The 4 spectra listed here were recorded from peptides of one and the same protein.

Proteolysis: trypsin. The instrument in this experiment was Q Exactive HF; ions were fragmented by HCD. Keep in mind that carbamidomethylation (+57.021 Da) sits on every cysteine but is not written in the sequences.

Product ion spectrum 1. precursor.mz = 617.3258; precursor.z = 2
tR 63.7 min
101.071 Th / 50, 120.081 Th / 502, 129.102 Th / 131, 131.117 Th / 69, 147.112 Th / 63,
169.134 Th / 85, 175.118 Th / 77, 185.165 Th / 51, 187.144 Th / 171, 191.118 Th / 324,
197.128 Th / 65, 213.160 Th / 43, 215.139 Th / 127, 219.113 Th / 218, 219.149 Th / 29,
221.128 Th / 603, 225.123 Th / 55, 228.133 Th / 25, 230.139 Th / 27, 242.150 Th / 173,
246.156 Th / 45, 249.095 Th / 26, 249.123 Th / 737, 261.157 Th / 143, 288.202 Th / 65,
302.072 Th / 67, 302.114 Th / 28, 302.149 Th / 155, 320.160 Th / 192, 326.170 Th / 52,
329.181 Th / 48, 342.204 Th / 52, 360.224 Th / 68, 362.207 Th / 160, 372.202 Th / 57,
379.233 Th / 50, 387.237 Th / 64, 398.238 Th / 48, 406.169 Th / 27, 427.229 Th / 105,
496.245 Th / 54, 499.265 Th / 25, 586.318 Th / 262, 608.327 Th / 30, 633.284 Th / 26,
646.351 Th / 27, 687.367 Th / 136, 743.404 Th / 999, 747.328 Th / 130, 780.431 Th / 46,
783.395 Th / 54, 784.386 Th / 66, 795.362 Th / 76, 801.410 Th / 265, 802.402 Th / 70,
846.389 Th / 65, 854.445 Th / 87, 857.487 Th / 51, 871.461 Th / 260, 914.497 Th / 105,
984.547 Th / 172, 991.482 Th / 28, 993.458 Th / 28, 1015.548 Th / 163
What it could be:
  AFTLNTPEVNK | 99%
Fragment assignments: 120.081 -> imm F, 191.118 -> a2, 801.410 -> y7, 586.318 -> y5, 219.113 -> b2, 320.160 -> b3, 1015.548 -> y9, 302.149 -> b3-18, 261.157 -> y2, 687.367 -> y6, 129.102 -> y1-18, 914.497 -> y8, 360.224 -> y3, 784.386 -> y7-17, 147.112 -> y1, 783.395 -> y7-18, 326.170 -> internal PEV, 329.181 -> internal TLN, 608.327 -> precursor-18^2+, 499.265 -> y9-18^2+
Another precursor seems to contribute: TFIQPTQELR/2 at m/z 616.84, with 175.118 -> y1, 249.123 -> b2, 288.202 -> y2, 362.207 -> b3, 646.351 -> y5, 743.404 -> y6, 871.461 -> y7, 984.547 -> y8

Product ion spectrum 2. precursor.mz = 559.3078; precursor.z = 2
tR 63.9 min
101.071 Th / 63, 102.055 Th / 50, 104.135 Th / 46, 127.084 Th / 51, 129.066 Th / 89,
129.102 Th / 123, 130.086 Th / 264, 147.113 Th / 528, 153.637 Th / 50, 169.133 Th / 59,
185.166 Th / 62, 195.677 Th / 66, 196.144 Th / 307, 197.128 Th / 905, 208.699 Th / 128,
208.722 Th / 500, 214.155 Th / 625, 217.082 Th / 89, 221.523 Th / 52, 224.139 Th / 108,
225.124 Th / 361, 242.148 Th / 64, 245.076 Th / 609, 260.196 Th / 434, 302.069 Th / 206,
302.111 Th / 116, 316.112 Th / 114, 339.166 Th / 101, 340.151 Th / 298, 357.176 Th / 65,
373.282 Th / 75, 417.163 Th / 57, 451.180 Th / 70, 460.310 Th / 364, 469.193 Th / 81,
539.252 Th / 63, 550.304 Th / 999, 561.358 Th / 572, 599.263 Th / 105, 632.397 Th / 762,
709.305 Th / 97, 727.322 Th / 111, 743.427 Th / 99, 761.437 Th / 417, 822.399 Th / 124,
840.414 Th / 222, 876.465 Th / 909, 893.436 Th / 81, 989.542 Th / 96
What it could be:
  QLDEATSLIK | 99%
Fragment assignments: 550.304 -> precursor-18^2+, 876.465 -> y8, 632.397 -> y6, 214.155 -> a2, 245.076 -> internal DE, 561.358 -> y5, 147.113 -> y1, 260.196 -> y2, 761.437 -> y7, 460.310 -> y4, 225.124 -> b2-17, 340.151 -> b3-17, 130.086 -> y1-17, 840.414 -> b8-18, 129.102 -> y1-18, 316.112 -> internal DEA, 727.322 -> b7-18, 224.139 -> b2-18, 339.166 -> b3-18, 743.427 -> y7-18, 989.542 -> y9, 217.082 -> internal DE-28, 469.193 -> b4-17, 373.282 -> y3, 357.176 -> b3, 242.148 -> b2, 101.071 -> a1, 539.252 -> b5-18, 417.163 -> internal DEAT, 102.055 -> imm E

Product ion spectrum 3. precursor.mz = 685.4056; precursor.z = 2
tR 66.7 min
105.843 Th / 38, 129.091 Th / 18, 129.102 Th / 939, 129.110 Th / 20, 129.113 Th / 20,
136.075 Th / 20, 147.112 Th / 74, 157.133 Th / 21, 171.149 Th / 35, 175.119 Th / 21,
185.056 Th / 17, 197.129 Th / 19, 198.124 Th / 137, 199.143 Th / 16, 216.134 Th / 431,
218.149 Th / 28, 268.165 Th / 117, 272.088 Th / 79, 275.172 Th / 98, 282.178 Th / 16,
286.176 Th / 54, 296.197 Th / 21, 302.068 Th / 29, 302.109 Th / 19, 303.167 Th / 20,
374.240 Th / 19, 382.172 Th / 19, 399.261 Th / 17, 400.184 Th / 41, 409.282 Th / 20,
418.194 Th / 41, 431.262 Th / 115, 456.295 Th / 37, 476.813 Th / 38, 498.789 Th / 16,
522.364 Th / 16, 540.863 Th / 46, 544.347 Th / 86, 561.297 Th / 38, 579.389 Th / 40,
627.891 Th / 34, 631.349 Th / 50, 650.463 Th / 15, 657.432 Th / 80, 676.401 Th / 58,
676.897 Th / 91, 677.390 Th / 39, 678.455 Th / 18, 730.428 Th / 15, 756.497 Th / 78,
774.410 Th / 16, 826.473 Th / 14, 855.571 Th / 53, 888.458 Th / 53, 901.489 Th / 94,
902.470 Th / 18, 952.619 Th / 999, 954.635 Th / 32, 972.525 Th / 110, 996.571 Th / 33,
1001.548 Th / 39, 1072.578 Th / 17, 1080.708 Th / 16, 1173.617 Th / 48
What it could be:
  DSSKPVVLLGVGAK | 99%
Fragment assignments: 952.619 -> y10, 129.102 -> y1-18, 216.134 -> internal SK, 198.124 -> internal SK-18, 431.262 -> y5, 275.172 -> y3, 676.897 -> precursor-17^2+, 544.347 -> y6, 657.432 -> y7, 272.088 -> b3-18, 756.497 -> y8, 147.112 -> y1, 676.401 -> precursor-18^2+, 855.571 -> y9, 540.863 -> y11^2+, 400.184 -> b4-18, 418.194 -> b4, 579.389 -> internal PVVLLG, 476.813 -> y10^2+, 627.891 -> y13^2+, 996.571 -> b10, 218.149 -> y2, 296.197 -> internal PVV, 303.167 -> internal SSK, 409.282 -> internal PVVL, 197.129 -> internal PV, 374.240 -> y4, 185.056 -> b2-18, 498.789 -> b10^2+, 1080.708 -> y11, 522.364 -> internal PVVLL, 826.473 -> b8
Another precursor seems to contribute: VVTALNNVGLSER/2 at m/z 686.38, with 175.119 -> y1, 199.143 -> b2, 561.297 -> y5, 774.410 -> y7, 888.458 -> y8, 1072.578 -> y10, 1173.617 -> y11

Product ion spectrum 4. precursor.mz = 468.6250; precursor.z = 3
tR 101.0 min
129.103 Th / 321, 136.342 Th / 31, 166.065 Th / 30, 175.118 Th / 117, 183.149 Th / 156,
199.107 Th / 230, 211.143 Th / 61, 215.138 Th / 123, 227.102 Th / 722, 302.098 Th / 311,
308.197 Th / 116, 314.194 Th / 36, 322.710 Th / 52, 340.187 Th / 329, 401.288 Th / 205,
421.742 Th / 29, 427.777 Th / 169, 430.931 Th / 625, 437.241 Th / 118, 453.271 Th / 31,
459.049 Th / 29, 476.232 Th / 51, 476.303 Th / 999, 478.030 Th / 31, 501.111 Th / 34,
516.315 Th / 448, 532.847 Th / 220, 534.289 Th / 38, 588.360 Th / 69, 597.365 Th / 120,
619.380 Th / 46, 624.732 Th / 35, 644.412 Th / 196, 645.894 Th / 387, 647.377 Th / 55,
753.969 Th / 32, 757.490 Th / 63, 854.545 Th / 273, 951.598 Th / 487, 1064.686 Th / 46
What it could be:
  IPELPPLKDILR | 99%
Fragment assignments: 476.303 -> y8^2+, 227.102 -> internal PE, 430.931 -> y11^3+, 951.598 -> y8, 516.315 -> y4, 645.894 -> y11^2+, 340.187 -> b3, 854.545 -> y7, 199.107 -> internal PE-28, 532.847 -> y9^2+, 401.288 -> y3, 644.412 -> y5, 427.777 -> y7^2+, 183.149 -> a2, 597.365 -> y10^2+, 437.241 -> internal PELP, 175.118 -> y1, 308.197 -> internal LPP, 588.360 -> y10-18^2+, 757.490 -> y6, 211.143 -> b2, 647.377 -> b6, 322.710 -> y5^2+, 1064.686 -> y9, 619.380 -> a6, 314.194 -> y5-17^2+, 453.271 -> b4

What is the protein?
Pyruvate oxidase (BSQ49_00895, A0A3Q8CAW1, Liquorilactobacillus hordei).

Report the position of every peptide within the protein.
AFTLNTPEVNK (180-190), QLDEATSLIK (192-201), DSSKPVVLLGVGAK (202-215), IPELPPLKDILR (564-575).

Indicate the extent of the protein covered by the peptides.
They account for 47 of the protein's 578 residues (8%).